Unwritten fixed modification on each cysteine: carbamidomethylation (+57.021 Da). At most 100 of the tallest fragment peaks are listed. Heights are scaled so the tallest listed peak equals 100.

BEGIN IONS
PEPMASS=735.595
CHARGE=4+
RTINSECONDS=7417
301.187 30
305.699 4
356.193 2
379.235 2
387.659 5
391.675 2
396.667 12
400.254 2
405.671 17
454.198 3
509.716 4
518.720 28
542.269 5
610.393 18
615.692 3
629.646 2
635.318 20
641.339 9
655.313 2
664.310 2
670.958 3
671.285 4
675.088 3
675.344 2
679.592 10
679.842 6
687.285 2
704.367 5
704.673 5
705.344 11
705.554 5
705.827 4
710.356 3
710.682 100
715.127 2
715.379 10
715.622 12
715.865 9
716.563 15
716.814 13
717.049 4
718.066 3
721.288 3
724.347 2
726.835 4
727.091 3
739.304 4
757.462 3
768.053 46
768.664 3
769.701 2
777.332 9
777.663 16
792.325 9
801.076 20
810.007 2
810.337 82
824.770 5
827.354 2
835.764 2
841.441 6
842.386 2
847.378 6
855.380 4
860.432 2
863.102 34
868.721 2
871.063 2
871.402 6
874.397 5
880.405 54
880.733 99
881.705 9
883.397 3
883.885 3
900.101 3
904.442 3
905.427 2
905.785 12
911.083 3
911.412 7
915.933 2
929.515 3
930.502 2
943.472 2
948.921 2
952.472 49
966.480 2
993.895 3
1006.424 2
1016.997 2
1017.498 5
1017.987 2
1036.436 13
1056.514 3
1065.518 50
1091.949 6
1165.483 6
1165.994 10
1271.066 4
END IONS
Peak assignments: y(3) (301.187); y(6)^2 (305.699); y(7)^2 (379.235); b(9)-18^2 (396.667); y(4) (400.254); b(9)^2 (405.671); b(10)^2 (454.198); b(11)-18^2 (509.716); b(11)^2 (518.720); y(6) (610.393); y(17)^3 (635.318); b(19)^3 (670.958); y(19)^3 (710.682); b(8)-18 (721.288); b(8) (739.304); y(7) (757.462); b(22)^3 (777.332); b(22)^3 iso1 (777.663); b(9)-18 (792.325); b(9) (810.337); b(24)^3 (847.378); b(17)^2 (855.380); b(25)^3 (880.405); b(25)^3 iso1 (880.733); y(9) (929.515); y(17)-18^2 (943.472); y(17)^2 (952.472); y(18)^2 (1016.997); b(11) (1036.436); y(19)-18^2 (1056.514); y(19)^2 (1065.518); b(21)^2 (1091.949); b(22)^2 (1165.483); b(22)^2 iso1 (1165.994)
Top hit: AGHSPDSSAPEPGSRFEWDGDFPLVPGK
Probability correct: 0.90
Close rivals: none found
Modifications: none; Share of listed intensity explained: 64%; Bonds covered: 10 of 27; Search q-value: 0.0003; Taxon: Mus musculus

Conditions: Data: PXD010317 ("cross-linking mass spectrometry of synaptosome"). In terms of species, the sample is from Mus musculus. Conditions of this sample: run type: fraction series; strain: C57BL/6; material: hippocampus; extract: synaptosome fraction; treatment: DSSO cross-linking; fraction: SCX fraction 17. Proteins were digested with trypsin. Instrument: LTQ Orbitrap Elite (fragmentation by CID).